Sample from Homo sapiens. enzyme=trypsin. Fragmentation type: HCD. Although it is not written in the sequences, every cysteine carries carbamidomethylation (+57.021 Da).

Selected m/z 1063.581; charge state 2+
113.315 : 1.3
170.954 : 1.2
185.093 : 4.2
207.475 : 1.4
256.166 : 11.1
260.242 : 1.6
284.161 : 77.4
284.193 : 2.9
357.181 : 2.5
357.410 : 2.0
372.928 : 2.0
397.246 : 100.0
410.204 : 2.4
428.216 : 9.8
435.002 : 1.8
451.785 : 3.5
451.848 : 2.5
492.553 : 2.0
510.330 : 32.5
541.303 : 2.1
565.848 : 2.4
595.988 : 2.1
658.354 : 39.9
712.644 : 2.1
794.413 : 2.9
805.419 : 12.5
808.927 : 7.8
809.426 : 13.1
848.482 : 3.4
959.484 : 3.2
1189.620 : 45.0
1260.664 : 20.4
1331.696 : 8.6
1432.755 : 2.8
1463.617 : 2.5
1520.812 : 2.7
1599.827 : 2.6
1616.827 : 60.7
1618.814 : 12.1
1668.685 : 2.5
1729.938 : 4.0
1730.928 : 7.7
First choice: [+42.0106]-AAVILPSTAAPSSLFPASQQK - near certain, 99%
Theoretical neutral mass: 2125.1419 Da
Matched intensity: 88%
Bonds covered: 10 of 20
From protein: Zinc finger protein 558 (ZNF558, Q96NG5)
Protein positions: 2-22
Protein's organism: Homo sapiens
Order not fixed by the main ion series: A1-A2, P6-S7, P11-L14, P16-K21
Peaks accounted for: 658.354 is y6+, 805.419 is y7+, 1189.620 is y11+, 1260.664 is y12+, 1331.696 is y13+, 1432.755 is y14+, 1616.827 is y16+, 808.927 is y16++, 1729.938 is y17+, 185.093 is b2+, 284.161 is b3+, 397.246 is b4+, 510.330 is b5+, 1599.827 is y16-NH3+, 848.482 is b9-H2O+, 256.166 is a3+, 428.216 is internal-PSTAA, 809.426 is y16++ isotope, 1730.928 is y17+ isotope